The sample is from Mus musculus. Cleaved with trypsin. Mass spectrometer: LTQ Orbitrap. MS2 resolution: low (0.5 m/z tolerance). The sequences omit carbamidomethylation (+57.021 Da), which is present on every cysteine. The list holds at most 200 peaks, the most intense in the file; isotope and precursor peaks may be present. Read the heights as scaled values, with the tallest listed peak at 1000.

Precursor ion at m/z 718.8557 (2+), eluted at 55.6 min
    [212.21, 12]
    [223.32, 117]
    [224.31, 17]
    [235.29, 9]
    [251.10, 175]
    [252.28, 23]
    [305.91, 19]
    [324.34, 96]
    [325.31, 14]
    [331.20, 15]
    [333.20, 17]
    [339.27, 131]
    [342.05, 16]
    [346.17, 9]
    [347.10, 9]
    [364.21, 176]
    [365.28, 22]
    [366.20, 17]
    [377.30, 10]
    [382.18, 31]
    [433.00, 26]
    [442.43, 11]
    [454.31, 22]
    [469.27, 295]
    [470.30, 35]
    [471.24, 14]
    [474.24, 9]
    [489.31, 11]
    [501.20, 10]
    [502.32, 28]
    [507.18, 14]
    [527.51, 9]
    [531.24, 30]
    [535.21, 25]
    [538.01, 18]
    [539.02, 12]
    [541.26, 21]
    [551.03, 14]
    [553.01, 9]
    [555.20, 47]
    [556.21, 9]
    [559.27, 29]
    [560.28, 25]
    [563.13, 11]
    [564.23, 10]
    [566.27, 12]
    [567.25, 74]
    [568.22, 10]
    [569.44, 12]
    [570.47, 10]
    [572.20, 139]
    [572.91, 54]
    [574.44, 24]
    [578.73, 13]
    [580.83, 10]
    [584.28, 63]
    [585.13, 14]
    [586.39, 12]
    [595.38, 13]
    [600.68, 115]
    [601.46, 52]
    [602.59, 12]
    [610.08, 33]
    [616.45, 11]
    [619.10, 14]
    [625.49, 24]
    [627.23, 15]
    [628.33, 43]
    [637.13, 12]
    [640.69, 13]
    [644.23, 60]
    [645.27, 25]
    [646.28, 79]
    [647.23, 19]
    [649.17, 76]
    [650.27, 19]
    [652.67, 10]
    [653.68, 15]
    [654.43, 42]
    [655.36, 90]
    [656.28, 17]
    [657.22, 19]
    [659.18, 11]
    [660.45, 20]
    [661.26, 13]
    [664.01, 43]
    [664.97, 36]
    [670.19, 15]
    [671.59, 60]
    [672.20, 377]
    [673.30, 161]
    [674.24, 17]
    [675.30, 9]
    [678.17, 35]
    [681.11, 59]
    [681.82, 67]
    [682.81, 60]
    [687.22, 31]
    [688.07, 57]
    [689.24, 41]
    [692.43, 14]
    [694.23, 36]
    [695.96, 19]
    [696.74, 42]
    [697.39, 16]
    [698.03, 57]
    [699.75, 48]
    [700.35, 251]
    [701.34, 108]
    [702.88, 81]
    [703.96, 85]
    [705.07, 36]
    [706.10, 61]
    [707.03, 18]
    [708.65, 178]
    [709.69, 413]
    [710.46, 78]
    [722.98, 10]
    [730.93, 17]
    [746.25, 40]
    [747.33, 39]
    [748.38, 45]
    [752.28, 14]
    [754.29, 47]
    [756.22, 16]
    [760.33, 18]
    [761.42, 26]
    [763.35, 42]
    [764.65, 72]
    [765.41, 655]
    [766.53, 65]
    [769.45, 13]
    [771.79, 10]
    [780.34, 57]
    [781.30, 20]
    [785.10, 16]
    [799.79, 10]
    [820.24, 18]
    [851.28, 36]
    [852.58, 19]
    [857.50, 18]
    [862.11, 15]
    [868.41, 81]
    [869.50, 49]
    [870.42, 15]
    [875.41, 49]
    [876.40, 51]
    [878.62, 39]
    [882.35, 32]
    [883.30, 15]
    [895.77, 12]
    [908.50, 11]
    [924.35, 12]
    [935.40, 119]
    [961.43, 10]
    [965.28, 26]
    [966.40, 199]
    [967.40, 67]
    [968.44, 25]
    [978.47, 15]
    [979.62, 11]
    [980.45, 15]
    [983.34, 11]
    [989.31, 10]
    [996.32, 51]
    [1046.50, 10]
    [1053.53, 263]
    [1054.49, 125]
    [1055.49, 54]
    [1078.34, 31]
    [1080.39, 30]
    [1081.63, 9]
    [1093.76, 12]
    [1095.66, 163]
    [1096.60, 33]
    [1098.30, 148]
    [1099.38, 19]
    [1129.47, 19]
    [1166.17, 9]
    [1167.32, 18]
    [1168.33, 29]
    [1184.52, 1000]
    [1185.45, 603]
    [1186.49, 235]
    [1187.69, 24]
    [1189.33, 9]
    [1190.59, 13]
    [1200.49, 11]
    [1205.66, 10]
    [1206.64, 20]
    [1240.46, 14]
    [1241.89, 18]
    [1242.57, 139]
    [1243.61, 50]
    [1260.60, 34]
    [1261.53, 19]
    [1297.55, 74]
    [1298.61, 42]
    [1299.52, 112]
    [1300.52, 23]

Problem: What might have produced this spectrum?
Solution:
- HGFCGIPITDTGR[+6.0201]	firm, 99%

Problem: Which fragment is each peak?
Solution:
| m/z | ion |
|---|---|
| 765.41 | y(7) |
| 709.69 | prec-H2O(2+) |
| 672.20 | b(6) |
| 1095.66 | y(10) |
| 673.30 | b(6) iso1 |
| 1098.30 | b(10) |
| 1242.57 | y(11) |
| 339.27 | y(3) |
| 935.40 | y(9) |
| 1299.52 | y(12) |
| 766.53 | y(7) iso1 |
| 1243.61 | y(11) iso1 |
| 555.20 | y(5) |
| 748.38 | y(7)-NH3 |
| 1096.60 | y(10) iso1 |
| 882.35 | b(8) |
| 531.24 | a(5) |
| 1080.39 | b(10)-H2O |
| 559.27 | b(5) |
| 1300.52 | y(12) iso1 |
| 454.31 | y(4) |
| 1099.38 | b(10) iso1 |
| 883.30 | b(8) iso1 |
| 556.21 | y(5) iso1 |